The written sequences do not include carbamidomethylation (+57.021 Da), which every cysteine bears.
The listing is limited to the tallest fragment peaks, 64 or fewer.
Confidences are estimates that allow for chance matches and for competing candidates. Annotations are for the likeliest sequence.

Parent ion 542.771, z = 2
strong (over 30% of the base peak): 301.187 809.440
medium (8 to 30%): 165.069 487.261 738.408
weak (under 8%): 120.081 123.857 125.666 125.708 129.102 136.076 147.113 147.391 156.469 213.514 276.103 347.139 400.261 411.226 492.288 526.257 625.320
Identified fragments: y1-H2O at 129.102; immonium Y at 136.076; y1 at 147.113; b2 at 276.103; b3 at 347.139; y3 at 411.226; y4 at 526.257; y5 at 625.320; y6 at 738.408; y7 at 809.440
Peptide candidates:
  M[Oxidation]QALVDTYK, probability 0.99
Monoisotopic mass: 1083.5270 Da
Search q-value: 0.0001

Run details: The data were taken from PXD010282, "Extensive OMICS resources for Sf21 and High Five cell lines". The study covers Spodoptera frugiperda and Trichoplusia ni. Conditions of this sample: strain: High Five; material: cells; extract: tryptic peptides, high pH reversed-phase prefractionated; method: MaxQuant Andromeda peak list, HCD FTMS. enzyme=trypsin. Fragment peaks have been charge-reduced to 1+ wherever their charge could be determined.